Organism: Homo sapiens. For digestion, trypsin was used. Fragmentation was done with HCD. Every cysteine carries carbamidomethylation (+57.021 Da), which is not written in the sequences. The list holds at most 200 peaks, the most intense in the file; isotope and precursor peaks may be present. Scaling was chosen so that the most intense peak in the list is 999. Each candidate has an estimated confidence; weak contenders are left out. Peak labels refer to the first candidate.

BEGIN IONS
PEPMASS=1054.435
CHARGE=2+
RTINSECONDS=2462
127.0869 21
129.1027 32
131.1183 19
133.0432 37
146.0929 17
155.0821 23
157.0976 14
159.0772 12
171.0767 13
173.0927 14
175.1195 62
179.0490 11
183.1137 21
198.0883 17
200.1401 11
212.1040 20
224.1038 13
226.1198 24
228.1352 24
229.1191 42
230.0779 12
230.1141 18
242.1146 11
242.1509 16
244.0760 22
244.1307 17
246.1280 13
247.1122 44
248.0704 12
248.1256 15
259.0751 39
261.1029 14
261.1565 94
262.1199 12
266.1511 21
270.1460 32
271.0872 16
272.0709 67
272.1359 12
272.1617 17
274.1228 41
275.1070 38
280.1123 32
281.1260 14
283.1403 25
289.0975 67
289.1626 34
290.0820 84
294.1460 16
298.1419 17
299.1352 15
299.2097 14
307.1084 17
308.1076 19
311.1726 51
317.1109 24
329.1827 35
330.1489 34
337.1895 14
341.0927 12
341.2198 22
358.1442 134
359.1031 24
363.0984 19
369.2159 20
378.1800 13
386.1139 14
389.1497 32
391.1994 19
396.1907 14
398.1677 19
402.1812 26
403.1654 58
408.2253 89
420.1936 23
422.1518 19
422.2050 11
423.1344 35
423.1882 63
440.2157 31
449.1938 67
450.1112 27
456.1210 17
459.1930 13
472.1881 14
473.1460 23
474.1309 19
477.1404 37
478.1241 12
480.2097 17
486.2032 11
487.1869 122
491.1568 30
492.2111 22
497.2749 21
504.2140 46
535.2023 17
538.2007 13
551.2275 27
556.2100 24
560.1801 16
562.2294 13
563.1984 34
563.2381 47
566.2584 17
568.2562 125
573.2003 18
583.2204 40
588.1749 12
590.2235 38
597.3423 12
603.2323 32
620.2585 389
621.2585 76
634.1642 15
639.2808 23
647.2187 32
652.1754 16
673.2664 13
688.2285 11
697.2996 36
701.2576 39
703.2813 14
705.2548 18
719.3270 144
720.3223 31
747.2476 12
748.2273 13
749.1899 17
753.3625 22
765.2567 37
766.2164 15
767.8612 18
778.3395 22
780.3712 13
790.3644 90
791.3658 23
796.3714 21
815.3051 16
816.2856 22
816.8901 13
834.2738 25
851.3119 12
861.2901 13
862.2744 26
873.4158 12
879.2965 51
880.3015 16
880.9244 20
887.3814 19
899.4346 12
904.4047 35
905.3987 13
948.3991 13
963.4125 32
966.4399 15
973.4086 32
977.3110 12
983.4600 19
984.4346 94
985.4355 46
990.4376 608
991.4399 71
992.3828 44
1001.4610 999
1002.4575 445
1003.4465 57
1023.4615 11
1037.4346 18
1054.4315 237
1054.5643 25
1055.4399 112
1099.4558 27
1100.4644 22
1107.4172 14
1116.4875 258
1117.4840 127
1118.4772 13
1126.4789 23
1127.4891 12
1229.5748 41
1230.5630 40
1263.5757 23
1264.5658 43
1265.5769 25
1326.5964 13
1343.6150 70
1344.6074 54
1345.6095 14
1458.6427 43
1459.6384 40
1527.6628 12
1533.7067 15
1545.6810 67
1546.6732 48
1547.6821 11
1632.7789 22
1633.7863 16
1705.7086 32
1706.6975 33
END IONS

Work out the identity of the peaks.
y1+: 175.12
y2+: 289.16
y3+: 449.19
y4+: 563.24
y5+: 620.26
y6+: 719.33
y7+: 790.36
y8+: 904.40
y9+: 1001.46
y10+: 1116.49
y11+: 1229.57
y12+: 1343.62
y13+: 1458.64
y14+: 1545.68
y15+: 1705.71
b2+: 274.12
b3+: 403.17
b4+: 563.20
b6+: 765.26
b7+: 879.30
b8+: 992.38
b9+: 1107.42
y2-NH3+: 272.14
y5-NH3+: 603.23
y8-NH3+: 887.38
y9-NH3+: 984.43
y10-NH3+: 1099.46
y12-NH3+: 1326.60
y14-H2O+: 1527.66
b6-H2O+: 747.25
b6-NH3+: 748.23
b7-H2O+: 861.29
b7-NH3+: 862.27
a2+: 246.13
a4+: 535.20
parent++: 1054.43
VG-CO internal: 129.10
VG internal: 157.10
NI-CO internal: 200.14
PN internal: 212.10
NI internal: 228.14
ID internal: 229.12
DN internal: 230.08
CS internal: 248.07
PNA internal: 283.14
CQ[Deamidated] internal: 290.08
SDN internal: 317.11
CSD internal: 363.10
DPNA internal: 398.17
NIDP internal: 440.22
CQ[Deamidated]C internal: 450.11
CSDN internal: 477.14
immonium C(cam): 133.04
y5+ isotope: 621.26
y7+ isotope: 791.37
b7+ isotope: 880.30
y9-NH3+ isotope: 985.44
y9+ isotope: 1002.46
y10-NH3+ isotope: 1100.46
y10+ isotope: 1117.48
y12+ isotope: 1344.61
y12+ 2nd isotope: 1345.61
y13+ isotope: 1459.64
y14+ isotope: 1546.67
y14+ 2nd isotope: 1547.68
y15+ isotope: 1706.70

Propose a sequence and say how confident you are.
LCQ[Deamidated]CSDNIDPNAVGNCNR
Assignment confidence: very strong, 99%
Lower-ranked matches: nothing close

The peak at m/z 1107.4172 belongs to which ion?
Peak at m/z 1107.4172, assigned b9+: the first 9 residues (LCQCSDNID), charge 1+.